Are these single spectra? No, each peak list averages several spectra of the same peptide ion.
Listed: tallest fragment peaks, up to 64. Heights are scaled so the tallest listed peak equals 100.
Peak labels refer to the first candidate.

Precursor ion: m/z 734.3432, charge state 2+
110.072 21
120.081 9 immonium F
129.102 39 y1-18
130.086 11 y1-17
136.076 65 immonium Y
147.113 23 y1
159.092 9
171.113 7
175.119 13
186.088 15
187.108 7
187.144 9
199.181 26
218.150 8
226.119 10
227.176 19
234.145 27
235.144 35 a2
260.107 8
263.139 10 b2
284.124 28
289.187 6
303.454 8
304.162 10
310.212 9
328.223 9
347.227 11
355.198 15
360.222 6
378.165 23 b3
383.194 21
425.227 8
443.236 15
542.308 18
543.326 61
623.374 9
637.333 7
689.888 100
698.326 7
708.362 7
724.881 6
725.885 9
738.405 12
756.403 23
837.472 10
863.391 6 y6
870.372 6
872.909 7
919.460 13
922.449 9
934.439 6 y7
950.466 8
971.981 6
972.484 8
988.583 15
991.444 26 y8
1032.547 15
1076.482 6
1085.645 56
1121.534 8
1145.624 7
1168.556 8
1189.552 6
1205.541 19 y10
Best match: YVDVGAT[Formyl]YYFNK
Estimated confidence: almost certain, 99%
Not ruled out: nothing close
Theoretical neutral mass: 1466.6718 Da
Intensity explained: 26%
Backbone bonds with an ion: 6 of 11
Order not shown by the fragments: Y1-V2, T7-N11

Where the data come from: Derived from Escherichia coli. Fragmented using HCD.